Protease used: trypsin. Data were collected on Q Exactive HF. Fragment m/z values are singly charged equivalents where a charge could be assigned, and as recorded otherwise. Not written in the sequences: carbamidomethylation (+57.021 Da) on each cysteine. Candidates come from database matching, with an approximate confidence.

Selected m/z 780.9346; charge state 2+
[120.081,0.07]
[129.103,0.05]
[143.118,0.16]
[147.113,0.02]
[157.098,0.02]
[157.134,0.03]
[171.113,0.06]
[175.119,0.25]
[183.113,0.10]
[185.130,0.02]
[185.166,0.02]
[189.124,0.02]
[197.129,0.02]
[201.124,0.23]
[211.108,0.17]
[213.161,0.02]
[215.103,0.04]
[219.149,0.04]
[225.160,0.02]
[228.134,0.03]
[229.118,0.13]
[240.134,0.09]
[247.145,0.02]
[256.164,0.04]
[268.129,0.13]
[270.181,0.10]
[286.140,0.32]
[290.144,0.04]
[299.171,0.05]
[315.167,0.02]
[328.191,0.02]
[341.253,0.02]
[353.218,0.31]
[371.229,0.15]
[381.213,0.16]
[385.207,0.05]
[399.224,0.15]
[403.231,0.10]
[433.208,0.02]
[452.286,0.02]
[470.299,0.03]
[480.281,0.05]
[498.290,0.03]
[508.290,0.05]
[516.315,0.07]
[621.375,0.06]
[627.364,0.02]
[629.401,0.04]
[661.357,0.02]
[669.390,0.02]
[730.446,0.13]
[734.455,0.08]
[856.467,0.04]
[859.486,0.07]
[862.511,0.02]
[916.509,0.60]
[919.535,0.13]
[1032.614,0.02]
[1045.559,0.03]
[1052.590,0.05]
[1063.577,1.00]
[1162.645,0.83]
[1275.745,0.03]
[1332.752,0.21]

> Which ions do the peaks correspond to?
- y1, 175.119
- y2, 290.144
- y3, 403.231
- y4, 516.315
- y5, 629.401
- y6, 730.446
- y7, 859.486
- y8, 916.509
- y9, 1063.577
- y10, 1162.645
- y12, 1332.752
- b2, 229.118
- b3, 286.140
- b4, 399.224
- b5, 498.290
- b10, 1045.559
- b2-H2O, 211.108
- b3-H2O, 268.129
- b4-H2O, 381.213
- b5-H2O, 480.281
- a2, 201.124
- a4, 371.229
- a5, 470.299
- internal VG-CO, 129.103
- internal GI-CO, 143.118
- internal VG, 157.098
- internal GI, 171.113
- internal IV-CO, 185.166
- internal IV, 213.161
- internal VF-CO, 219.149
- internal VF, 247.145
- internal VGI, 270.181
- internal VFGE, 433.208
- imm F, 120.081

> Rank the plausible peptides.
EVGIVFGETLILDR [secure]